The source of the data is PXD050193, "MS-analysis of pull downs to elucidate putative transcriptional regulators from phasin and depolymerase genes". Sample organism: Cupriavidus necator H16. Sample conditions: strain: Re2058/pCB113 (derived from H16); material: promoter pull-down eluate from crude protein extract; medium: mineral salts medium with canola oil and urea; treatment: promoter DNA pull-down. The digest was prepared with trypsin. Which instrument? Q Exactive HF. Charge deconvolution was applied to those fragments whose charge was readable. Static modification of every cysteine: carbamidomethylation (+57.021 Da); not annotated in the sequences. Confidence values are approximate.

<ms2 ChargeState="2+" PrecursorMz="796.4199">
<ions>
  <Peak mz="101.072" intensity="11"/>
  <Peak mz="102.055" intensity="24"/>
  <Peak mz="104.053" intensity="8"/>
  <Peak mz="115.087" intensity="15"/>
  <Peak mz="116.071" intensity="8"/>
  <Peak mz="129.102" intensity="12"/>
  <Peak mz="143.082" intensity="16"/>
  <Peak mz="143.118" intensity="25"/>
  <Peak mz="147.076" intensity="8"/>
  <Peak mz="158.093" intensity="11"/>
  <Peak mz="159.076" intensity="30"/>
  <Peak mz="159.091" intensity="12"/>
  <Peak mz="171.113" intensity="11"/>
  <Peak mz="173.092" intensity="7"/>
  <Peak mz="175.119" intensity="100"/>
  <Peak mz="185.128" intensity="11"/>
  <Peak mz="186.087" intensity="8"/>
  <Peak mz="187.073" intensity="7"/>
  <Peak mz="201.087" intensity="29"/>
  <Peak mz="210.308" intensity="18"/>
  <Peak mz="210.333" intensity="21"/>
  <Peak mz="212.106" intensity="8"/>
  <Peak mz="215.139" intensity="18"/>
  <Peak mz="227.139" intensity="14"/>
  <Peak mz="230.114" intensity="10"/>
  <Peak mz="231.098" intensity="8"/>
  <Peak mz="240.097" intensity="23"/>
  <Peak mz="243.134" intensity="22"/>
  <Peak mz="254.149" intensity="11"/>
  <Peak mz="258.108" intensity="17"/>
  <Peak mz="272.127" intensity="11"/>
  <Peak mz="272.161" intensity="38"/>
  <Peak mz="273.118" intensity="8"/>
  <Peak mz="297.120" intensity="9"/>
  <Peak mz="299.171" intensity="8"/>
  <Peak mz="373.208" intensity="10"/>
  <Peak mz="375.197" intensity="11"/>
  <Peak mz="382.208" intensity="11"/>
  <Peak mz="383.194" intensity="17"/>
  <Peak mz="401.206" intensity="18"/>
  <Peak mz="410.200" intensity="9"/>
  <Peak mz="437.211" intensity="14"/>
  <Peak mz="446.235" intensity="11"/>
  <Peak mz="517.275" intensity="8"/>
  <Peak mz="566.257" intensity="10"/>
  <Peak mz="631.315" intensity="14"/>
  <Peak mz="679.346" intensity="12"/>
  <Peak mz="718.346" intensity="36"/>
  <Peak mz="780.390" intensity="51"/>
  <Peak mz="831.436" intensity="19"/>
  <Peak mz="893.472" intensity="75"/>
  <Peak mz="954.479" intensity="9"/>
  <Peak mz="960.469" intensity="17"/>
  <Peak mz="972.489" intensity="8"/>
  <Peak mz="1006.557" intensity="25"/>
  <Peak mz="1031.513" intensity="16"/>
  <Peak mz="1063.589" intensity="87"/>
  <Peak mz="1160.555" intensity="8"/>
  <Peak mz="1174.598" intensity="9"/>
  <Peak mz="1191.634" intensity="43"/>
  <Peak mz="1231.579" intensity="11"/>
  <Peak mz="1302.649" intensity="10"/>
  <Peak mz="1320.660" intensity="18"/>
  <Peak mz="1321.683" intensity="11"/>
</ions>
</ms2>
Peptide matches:
#1 TGIEQGILTIEFDR: 99%
Molecular formula: C70H114N18O24; Calculated monoisotopic mass: 1590.8253 Da; Precursor mass error: -0.1 ppm; Explained intensity: 62%; Bonds covered: 11 of 13; Protein match: Enoyl-CoA hydratase (H16_A0464, Q0KEF7); Protein positions: 5-18; Neutral mass: 1590.825 Da
Fragment matches:
* 101.072 = imm(Q)
* 102.055 = imm(E)
* 143.118 = internal GI-CO
* 158.093 = y1-NH3
* 159.076 = b2
* 171.113 = internal GI
* 175.119 = y1
* 186.087 = internal QG
* 215.139 = internal LT
* 230.114 = internal EQ-CO
* 240.097 = internal EQ-H2O
* 243.134 = internal IE
* 254.149 = b3-H2O
* 258.108 = internal EQ
* 272.161 = b3
* 273.118 = y2-NH3
* 299.171 = internal QGI
* 373.208 = a4
* 383.194 = b4-H2O
* 401.206 = b4
* 437.211 = y3
* 566.257 = y4
* 679.346 = y5
* 780.390 = y6
* 893.472 = y7
* 1006.557 = y8
* 1063.589 = y9
* 1174.598 = y10-NH3
* 1191.634 = y10